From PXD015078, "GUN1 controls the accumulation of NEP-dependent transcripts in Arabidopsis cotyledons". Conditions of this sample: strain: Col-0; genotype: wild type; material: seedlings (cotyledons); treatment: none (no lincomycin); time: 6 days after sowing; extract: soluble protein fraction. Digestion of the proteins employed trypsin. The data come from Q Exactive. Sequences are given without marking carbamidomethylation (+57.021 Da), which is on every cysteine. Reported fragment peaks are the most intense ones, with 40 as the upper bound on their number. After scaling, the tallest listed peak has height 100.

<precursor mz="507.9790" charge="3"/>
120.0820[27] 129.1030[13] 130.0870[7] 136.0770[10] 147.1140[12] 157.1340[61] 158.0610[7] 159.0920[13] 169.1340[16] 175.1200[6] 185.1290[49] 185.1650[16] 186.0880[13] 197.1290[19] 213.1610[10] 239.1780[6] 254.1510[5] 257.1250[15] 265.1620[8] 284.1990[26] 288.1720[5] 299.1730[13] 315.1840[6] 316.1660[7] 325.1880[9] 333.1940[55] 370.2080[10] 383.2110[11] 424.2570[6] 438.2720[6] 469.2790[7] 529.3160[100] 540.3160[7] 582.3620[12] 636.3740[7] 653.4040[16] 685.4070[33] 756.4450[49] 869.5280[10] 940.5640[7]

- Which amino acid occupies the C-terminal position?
  Lysine, written K.

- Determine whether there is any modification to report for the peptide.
  None to report.

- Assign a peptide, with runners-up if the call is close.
  1. ALVIGQALAGVPVWK, probability 99%

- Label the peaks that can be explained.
  129.1030: y1-H2O | 130.0870: y1-NH3 | 147.1140: y1 | 157.1340: a2 | 159.0920: Imm-W | 169.1340: int. VP-CO | 185.1290: b2 | 185.1650: int. LV-CO | 186.0880: int. GQ | 197.1290: int. VP | 213.1610: int. LV | 254.1510: int. GVP | 257.1250: int. GQA | 265.1620: y4++ | 284.1990: b3 | 299.1730: int. IGQ | 315.1840: y2-H2O | 316.1660: y2-NH3 | 325.1880: int. AGVP | 333.1940: y2 | 370.2080: y7-NH3++ | 383.2110: int. PVW | 529.3160: y4 | 582.3620: b6 | 636.3740: b7-NH3 | 653.4040: b7 | 685.4070: y6 | 756.4450: y7 | 869.5280: y8 | 940.5640: y9

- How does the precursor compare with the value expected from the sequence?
  Computed m/z 507.9766, giving +4.8 ppm error.